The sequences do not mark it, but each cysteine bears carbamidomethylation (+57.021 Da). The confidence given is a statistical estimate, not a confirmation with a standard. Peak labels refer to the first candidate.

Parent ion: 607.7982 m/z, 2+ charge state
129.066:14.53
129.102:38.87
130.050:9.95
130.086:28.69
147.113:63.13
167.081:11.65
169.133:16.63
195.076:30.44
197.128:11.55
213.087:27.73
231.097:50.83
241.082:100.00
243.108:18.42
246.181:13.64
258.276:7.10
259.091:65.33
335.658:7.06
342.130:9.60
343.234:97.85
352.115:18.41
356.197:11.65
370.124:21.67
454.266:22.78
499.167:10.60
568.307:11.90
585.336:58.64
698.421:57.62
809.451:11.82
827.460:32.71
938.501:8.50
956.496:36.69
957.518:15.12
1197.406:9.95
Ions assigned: 129.102 -> y(1)-H2O, 130.086 -> y(1)-NH3, 147.113 -> y(1), 169.133 -> PV-CO internal, 197.128 -> PV internal, 231.097 -> a(2), 241.082 -> b(2)-H2O, 243.108 -> NQ internal, 246.181 -> y(2), 259.091 -> b(2), 343.234 -> y(3), 370.124 -> b(3)-H2O, 454.266 -> y(4)-NH3, 499.167 -> b(4)-H2O, 568.307 -> y(5)-NH3, 585.336 -> y(5), 698.421 -> y(6), 809.451 -> y(7)-H2O, 827.460 -> y(7), 938.501 -> y(8)-H2O, 956.496 -> y(8)
Suggested sequence: EEEEINQPVK [almost certain, 99%]
Mods: none
Cleavages seen: 7 of 9

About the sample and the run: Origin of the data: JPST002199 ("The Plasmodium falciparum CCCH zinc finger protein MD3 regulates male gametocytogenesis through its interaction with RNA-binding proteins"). Protein cleavage by trypsin. Fragmentation used: HCD.